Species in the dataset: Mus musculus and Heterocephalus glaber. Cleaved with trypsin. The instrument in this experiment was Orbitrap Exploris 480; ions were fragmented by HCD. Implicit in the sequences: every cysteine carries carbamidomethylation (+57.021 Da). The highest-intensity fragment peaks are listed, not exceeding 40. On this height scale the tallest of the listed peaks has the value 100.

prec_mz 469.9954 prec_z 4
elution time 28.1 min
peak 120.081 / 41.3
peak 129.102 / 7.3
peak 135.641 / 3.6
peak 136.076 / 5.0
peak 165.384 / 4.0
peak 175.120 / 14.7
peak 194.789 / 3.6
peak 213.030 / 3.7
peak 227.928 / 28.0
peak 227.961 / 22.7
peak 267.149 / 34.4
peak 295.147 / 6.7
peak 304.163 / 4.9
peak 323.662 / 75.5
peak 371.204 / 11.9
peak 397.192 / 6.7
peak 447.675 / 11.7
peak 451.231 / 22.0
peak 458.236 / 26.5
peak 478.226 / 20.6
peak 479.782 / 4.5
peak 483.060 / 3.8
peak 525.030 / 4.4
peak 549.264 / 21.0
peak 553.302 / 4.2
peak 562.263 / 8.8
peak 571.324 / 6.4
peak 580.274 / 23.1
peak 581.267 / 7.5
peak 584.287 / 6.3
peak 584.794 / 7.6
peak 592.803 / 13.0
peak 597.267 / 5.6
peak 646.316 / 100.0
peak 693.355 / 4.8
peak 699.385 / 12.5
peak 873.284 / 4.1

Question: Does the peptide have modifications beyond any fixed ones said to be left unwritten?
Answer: No, none to report.

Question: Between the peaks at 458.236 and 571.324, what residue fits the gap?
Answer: Spacing 113.088 -> leucine or isoleucine (L/I), residue mass 113.084.

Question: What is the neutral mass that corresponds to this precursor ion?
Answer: It comes to 1875.952 Da, via (m/z − 1.00728) × 4.

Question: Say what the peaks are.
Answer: 120.081 b2-NH3 2+; 175.120 y1; 304.163 y2; 371.204 b3; 451.231 y3; 458.236 b4; 553.302 b5-H2O; 562.263 y4-H2O; 571.324 b5; 580.274 y4; 584.287 b10-NH3 2+; 584.794 b10-NH3 2+ iso1; 592.803 b10 2+; 693.355 y5; 699.385 b6

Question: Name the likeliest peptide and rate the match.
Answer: RVDSLQKNQDLEFER (prob. 99%)